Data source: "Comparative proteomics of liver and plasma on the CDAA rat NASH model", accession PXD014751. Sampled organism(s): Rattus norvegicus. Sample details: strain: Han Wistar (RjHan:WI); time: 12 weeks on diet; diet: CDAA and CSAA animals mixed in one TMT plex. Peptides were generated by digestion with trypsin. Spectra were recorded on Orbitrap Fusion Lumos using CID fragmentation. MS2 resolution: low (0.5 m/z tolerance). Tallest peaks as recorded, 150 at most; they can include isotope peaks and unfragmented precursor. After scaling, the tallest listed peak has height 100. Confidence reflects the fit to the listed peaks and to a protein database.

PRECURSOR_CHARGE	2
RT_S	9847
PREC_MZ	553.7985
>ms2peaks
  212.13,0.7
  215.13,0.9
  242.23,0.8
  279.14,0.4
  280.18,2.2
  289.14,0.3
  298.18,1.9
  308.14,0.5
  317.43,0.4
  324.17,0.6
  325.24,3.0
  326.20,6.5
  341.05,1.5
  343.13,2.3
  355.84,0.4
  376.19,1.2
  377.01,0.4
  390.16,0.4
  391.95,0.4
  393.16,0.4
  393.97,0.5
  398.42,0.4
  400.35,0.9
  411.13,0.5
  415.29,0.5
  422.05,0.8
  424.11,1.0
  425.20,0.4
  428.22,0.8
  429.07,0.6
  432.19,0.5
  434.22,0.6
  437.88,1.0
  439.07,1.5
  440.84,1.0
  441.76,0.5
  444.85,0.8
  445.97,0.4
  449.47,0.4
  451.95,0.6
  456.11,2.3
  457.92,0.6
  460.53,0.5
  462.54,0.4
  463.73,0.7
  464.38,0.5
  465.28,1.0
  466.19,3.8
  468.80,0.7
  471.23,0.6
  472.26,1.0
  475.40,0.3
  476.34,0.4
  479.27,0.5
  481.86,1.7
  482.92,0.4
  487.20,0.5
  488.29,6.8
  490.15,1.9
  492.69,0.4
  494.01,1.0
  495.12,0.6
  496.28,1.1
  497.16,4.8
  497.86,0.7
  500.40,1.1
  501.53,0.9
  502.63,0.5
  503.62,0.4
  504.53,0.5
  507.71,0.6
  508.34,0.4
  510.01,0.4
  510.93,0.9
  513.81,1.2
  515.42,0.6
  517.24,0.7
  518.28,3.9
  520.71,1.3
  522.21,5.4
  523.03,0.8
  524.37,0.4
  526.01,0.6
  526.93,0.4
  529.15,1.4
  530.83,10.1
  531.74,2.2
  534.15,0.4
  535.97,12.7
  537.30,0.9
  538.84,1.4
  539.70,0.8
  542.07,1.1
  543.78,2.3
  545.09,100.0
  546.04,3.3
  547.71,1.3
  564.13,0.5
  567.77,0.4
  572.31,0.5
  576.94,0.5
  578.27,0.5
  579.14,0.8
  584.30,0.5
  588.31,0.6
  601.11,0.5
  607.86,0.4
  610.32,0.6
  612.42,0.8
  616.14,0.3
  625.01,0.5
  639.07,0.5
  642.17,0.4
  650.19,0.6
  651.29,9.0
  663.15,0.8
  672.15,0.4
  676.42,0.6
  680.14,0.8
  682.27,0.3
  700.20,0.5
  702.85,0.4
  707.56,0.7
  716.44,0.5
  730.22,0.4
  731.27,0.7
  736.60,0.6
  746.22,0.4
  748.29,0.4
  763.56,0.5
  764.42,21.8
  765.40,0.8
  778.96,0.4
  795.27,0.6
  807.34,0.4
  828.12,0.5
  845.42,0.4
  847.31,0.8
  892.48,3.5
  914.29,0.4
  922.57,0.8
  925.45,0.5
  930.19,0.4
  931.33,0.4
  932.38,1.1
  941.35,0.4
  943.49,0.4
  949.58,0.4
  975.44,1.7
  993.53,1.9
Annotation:
| m/z | ion |
|---|---|
| 343.13 | b1 |
| 456.11 | b2 |
| 522.21 | y4 |
| 523.03 | y4 M+1 |
| 545.09 | parent-18(2+) |
| 651.29 | y5 |
| 764.42 | y6 |
| 765.40 | y6 M+1 |
Best hit: (tmt)-LIEQDPY
Probability correct: 45%
Observed mass: 1105.582 Da